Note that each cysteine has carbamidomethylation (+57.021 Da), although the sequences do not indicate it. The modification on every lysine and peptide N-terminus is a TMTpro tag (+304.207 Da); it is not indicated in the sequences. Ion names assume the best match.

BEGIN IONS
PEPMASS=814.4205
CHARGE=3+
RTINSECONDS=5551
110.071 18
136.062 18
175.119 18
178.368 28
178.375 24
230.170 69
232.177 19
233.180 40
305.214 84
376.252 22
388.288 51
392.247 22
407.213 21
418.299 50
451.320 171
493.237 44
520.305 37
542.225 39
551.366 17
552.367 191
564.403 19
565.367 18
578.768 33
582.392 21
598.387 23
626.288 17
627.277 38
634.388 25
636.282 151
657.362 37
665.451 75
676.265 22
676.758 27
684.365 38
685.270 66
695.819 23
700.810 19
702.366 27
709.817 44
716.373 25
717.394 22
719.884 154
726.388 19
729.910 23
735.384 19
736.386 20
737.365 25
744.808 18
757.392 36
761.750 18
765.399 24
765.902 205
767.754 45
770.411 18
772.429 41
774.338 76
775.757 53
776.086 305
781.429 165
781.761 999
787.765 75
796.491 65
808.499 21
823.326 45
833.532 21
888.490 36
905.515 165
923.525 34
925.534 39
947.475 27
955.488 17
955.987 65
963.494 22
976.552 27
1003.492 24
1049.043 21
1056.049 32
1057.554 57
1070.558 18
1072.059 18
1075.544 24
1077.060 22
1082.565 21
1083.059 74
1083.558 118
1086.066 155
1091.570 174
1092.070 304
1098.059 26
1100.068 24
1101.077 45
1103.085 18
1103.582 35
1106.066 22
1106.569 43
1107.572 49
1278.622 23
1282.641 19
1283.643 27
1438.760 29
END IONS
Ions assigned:
ion	m/z
y1+	451.320
y2+	598.387
y6+	1057.554
y9++	684.365
y10+	1438.760
y10++	719.884
b1+	418.299
b2+	565.367
b5+	1003.492
y14-H3PO4++	963.494
b3-H3PO4+	634.388
b5-H3PO4+	905.515
b6-H3PO4+	976.552
b11-H3PO4++	765.902
precursor-H3PO4+++	781.761
cleaved tag	305.214
Best match: LFS(+79.97)RDAPGREDNTFK, almost certain, 99%
Mods: phosphorylation on S3
Molecular formula: C92[13C]14H168N25[15N]4O34P
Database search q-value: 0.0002
Order taken from the database: S3-D5, P7-R9, E10-T13

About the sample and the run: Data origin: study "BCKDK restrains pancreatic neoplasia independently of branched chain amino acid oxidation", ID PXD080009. Species: Mus musculus. Mouse pancreas tissue from a KRAS G12D PanIN model was analysed to study the role of BCKDK and BCKDH complex loss in pancreatic neoplasia. Phosphopeptides were enriched and quantified with TMT 16-plex labelling. The digest was prepared with trypsin. Mass spectrometer: Orbitrap Fusion Lumos. Fragmentation method: HCD.